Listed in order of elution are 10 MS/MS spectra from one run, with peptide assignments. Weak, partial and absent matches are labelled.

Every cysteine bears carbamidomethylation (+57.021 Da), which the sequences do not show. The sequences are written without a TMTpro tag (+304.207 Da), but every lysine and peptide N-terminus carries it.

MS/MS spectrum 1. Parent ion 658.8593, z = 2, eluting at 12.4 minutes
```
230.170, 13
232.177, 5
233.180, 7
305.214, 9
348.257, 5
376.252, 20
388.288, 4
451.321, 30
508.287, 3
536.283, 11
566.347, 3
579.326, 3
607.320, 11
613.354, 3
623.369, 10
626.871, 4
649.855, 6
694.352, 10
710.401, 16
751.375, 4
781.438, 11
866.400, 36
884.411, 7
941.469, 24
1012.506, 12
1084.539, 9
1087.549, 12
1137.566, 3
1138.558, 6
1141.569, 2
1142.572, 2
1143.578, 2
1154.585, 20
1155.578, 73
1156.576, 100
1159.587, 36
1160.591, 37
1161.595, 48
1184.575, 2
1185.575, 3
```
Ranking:
- ACASGDK, high
Mods: only the fixed ones; Elemental formula: C42[13C]14H95N11[15N]4O18S
Annotated peaks:
b6: 866.400
y1: 451.321
y6: 941.469
b1: 376.252
y4: 710.401
y5: 781.438
b3: 607.320
b2: 536.283
y3: 623.369
b4: 694.352
whole tag: 305.214
precursor-H2O^2: 649.855
a1: 348.257
b5: 751.375
y2: 566.347
a3: 579.326
a2: 508.287

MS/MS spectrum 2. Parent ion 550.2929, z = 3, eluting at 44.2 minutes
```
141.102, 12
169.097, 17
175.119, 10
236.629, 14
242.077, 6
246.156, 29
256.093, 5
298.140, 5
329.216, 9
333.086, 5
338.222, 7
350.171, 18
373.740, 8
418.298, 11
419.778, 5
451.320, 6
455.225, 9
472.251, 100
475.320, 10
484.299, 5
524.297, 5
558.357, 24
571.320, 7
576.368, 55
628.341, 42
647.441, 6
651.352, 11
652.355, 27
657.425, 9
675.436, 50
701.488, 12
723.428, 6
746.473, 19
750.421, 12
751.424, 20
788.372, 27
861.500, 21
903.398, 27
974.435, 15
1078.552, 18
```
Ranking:
- LGTVADCGVPEAR, high
Mods: only the fixed ones; Elemental formula: C63[13C]7H118N18[15N]2O23S
Annotated peaks:
y4: 472.251
b3: 576.368
b4: 675.436
y6: 628.341
y2: 246.156
y7: 788.372
y8: 903.398
b3-H2O: 558.357
b6: 861.500
b5: 746.473
b8: 1078.552
y9: 974.435
y4^2: 236.629
b1: 418.298
y1: 175.119
b2: 475.320
y4-NH3: 455.225
b4-H2O: 657.425
y5: 571.320
a4: 647.441
int PEA: 298.140
int DCG: 333.086

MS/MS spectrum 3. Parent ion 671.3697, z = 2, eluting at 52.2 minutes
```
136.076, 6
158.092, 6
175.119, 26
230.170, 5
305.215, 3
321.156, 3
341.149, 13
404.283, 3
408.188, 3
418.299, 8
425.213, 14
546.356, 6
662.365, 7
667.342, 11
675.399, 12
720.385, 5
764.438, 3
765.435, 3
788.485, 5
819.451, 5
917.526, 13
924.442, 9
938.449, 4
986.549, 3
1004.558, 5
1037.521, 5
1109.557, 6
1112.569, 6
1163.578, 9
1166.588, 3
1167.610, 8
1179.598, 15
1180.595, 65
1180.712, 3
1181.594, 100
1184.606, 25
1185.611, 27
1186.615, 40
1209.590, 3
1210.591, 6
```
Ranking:
- LQELESYR, high
Mods: only the fixed ones; Elemental formula: C53[13C]7H97N13[15N]2O19
Annotated peaks:
y1: 175.119
y3: 425.213
b5: 917.526
b3: 675.399
y5: 667.342
y7: 924.442
b1: 418.299
precursor-H2O^2: 662.365
b2: 546.356
immonium Y: 136.076
y1-NH3: 158.092
b6: 1004.558
b4: 788.485
y3-NH3: 408.188
whole tag: 305.215
b6-H2O: 986.549
y2-NH3: 321.156

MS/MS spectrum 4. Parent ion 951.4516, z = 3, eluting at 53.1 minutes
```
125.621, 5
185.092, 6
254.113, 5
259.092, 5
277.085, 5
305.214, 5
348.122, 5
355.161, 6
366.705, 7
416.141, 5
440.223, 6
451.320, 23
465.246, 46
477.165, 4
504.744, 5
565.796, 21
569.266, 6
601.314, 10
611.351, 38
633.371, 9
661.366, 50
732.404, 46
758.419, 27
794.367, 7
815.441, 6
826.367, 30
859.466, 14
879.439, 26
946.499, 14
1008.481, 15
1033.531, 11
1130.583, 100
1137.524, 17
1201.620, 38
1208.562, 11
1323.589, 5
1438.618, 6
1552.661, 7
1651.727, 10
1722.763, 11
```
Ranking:
- CPVAM[+15.9949]EEADDNVAPSSTFCK, high
Mods: oxidation on M5; Elemental formula: C107[13C]14H192N26[15N]4O42S3
Annotated peaks:
y7: 1130.583
b3: 661.366
b1: 465.246
b4: 732.404
y2: 611.351
y8: 1201.620
y3: 758.419
b5: 879.439
y1: 451.320
y7^2: 565.796
b7: 1137.524
b6: 1008.481
y4: 859.466
y5: 946.499
y6: 1033.531
b13: 1722.763
b8: 1208.562
y8^2: 601.314
b12: 1651.727
a3: 633.371
b11: 1552.661
b10: 1438.618
b5-CH4SO: 815.441
int PS: 185.092
int M[+15.9949]E: 277.085
b9: 1323.589
int ADDN: 416.141
int EE: 259.092
whole tag: 305.214
int AM[+15.9949]E: 348.122
int AM[+15.9949]EE: 477.165

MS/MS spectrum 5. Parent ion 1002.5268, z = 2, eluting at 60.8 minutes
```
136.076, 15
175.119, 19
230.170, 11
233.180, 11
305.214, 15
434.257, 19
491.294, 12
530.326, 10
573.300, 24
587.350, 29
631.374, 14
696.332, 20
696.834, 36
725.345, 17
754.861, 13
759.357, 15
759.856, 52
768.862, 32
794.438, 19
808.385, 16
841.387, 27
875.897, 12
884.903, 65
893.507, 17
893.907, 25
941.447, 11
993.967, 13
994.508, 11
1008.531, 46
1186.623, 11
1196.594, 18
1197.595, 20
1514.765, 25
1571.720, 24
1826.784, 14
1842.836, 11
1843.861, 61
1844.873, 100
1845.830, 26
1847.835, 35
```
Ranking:
- WAQENQIQDAELVR, low
Annotated peaks:
y5: 587.350
y1: 175.119
whole tag: 305.214
b1: 491.294

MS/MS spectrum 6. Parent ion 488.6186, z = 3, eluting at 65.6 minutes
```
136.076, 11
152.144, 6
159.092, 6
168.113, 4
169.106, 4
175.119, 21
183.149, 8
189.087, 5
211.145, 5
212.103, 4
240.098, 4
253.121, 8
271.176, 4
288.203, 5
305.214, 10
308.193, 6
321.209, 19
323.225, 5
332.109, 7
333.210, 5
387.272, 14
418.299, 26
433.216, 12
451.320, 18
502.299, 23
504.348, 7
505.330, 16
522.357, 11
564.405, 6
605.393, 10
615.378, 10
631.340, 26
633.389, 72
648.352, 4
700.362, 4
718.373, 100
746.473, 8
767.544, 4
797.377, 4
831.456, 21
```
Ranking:
- LSQISEDVIR, high
Mods: only the fixed ones; Elemental formula: C57[13C]7H111N15[15N]2O21
Annotated peaks:
y6: 718.373
b3: 633.389
b1: 418.299
y5: 631.340
y4: 502.299
y1: 175.119
y7: 831.456
b2: 505.330
y3: 387.272
b3-H2O: 615.378
a3: 605.393
whole tag: 305.214
b4: 746.473
int SED: 332.109
y2: 288.203
y6-H2O: 700.362
y2-NH3: 271.176

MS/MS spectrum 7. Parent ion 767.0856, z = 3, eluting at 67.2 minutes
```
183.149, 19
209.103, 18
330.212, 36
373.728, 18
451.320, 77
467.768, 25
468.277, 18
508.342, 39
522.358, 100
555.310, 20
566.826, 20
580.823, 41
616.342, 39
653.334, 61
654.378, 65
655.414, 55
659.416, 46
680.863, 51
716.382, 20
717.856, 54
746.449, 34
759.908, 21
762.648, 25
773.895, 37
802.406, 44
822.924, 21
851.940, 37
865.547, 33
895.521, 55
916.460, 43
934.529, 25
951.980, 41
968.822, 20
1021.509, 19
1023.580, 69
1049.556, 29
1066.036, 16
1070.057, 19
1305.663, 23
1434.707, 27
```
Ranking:
- RDLDVEGTDEPIFGK, fairly high
Mods: only the fixed ones; Elemental formula: C89[13C]14H165N21[15N]4O33
Annotated peaks:
y1: 451.320
b9^2: 653.334
y3: 655.414
b10^2: 717.856
b14-NH3^2: 916.460
y2: 508.342
y5: 865.547
b10: 1434.707
b9: 1305.663
b12^2: 822.924
y7^2: 555.310

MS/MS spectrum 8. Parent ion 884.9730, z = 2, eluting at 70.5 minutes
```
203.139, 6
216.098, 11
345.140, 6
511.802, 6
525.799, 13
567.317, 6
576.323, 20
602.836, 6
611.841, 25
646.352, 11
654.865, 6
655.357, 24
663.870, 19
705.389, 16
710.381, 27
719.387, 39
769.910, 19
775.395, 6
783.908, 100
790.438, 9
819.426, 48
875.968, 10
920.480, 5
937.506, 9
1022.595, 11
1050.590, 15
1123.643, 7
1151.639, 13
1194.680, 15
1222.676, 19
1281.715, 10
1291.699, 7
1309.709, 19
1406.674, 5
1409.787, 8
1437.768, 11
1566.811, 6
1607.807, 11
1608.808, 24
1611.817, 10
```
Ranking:
- RAEEFLTASQEAL, high
Mods: only the fixed ones; Elemental formula: C71[13C]7H126N18[15N]2O26
Annotated peaks:
b11^2: 783.908
b12^2: 819.426
b10^2: 719.387
b10-H2O^2: 710.381
b8^2: 611.841
b9^2: 655.357
b7^2: 576.323
b8: 1222.676
b9: 1309.709
b6: 1050.590
a8: 1194.680
b7: 1151.639
b6^2: 525.799
int SQ: 216.098
b9-H2O^2: 646.352
a6: 1022.595
b10: 1437.768
precursor-H2O^2: 875.968
a9: 1281.715
b5: 937.506
b4: 790.438
b9-H2O: 1291.699
a7: 1123.643
b7-H2O^2: 567.317
b8-H2O^2: 602.836
b11: 1566.811
b11-NH3^2: 775.395
y2: 203.139
int SQE: 345.140
b5-NH3: 920.480

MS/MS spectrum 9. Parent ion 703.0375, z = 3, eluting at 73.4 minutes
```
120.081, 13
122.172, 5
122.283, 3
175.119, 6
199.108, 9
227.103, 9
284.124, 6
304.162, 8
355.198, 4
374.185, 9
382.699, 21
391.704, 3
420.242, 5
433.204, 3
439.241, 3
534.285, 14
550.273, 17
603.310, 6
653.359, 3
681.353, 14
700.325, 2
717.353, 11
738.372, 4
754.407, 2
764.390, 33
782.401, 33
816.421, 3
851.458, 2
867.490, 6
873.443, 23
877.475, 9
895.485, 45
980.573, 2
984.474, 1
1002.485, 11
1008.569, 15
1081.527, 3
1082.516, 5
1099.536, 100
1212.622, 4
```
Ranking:
- DNFTLIPEGVNGIEER, high
Mods: only the fixed ones; Elemental formula: C86[13C]7H148N22[15N]2O31
Annotated peaks:
y10: 1099.536
b5: 895.485
b4-H2O: 764.390
b4: 782.401
y8: 873.443
y10^2: 550.273
b6: 1008.569
b2: 534.285
b3: 681.353
immonium F: 120.081
y6: 717.353
y9: 1002.485
b5-H2O: 877.475
int PE-CO: 199.108
int PE: 227.103
y2: 304.162
a5: 867.490
y1: 175.119
int PEG: 284.124
y5: 603.310
b1: 420.242
y10-NH3: 1082.516
y11: 1212.622
a3: 653.359
y7: 816.421
y10-H2O: 1081.527
y3: 433.204
a4: 754.407
a6: 980.573
y6-NH3: 700.325
y9-H2O: 984.474

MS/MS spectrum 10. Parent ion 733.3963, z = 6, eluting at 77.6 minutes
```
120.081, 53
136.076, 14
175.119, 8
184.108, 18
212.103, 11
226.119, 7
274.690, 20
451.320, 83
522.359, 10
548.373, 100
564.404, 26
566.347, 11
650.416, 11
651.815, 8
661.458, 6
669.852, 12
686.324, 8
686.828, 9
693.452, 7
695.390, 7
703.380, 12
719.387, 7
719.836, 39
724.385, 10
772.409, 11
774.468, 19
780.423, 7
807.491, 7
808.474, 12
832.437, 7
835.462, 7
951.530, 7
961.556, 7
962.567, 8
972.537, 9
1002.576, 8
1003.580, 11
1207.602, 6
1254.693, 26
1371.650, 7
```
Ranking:
- HSEEGLGPVQVVAEIPDQPEALQPGPGITAAPVDSGPK, low
Annotated peaks:
y2: 548.373
y1: 451.320
y2^2: 274.690
b10^2: 669.852
y7: 1003.580
int GPG: 212.103
b11^2: 719.387

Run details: The specimen is from Mus musculus. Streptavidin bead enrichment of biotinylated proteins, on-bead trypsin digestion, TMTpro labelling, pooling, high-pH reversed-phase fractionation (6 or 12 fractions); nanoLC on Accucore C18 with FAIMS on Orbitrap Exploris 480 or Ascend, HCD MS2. Sample conditions: extract: streptavidin-enriched biotinylated proteins; fraction: fraction 4. The peptides result from digestion with trypsin. These are HCD spectra.